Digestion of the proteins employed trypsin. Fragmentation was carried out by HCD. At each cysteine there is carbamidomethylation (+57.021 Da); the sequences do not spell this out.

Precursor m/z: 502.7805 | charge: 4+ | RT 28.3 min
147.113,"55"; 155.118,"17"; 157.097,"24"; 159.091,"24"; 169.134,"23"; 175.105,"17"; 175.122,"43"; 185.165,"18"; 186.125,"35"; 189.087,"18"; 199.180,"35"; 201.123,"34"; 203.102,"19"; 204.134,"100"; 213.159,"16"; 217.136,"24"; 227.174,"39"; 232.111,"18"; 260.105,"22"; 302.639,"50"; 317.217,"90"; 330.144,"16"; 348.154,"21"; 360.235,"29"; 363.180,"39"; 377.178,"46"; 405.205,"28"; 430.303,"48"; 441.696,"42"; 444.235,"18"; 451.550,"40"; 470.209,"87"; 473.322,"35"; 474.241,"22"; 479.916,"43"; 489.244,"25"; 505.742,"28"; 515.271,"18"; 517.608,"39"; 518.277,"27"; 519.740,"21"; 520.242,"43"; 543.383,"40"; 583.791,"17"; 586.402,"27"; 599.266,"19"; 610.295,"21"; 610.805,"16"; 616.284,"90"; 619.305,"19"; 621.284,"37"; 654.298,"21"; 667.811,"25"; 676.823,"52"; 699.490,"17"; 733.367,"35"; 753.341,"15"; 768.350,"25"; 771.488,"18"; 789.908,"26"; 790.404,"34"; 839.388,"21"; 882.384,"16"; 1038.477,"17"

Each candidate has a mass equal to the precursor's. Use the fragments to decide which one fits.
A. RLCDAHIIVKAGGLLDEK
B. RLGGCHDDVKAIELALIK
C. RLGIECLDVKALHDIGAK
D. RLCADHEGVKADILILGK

D (RLCADHEGVKADILILGK). Totals of matched b and y ions: 4 for A, 1 for B, 1 for C and 21 for D.

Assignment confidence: near certain, 99%
Labelled peaks: 147.113 y1+, 157.097 int(GV), 186.125 y2-H2O+, 199.180 int(IL-CO), 204.134 y2+, 227.174 int(IL), 317.217 y3+, 377.178 b6++, 430.303 y4+, 441.696 b7++, 451.550 b12+++, 470.209 b8++, 489.244 b13+++, 519.740 b9++, 543.383 y5+, 583.791 b10++, 599.266 b5-NH3+, 610.295 b11-H2O++, 616.284 b5+, 619.305 b11++, 667.811 b12-H2O++, 676.823 b12++, 733.367 b13++, 753.341 b6+, 771.488 y7+, 789.908 b14++, 790.404 b14++ isotope, 882.384 b7+, 1038.477 b9+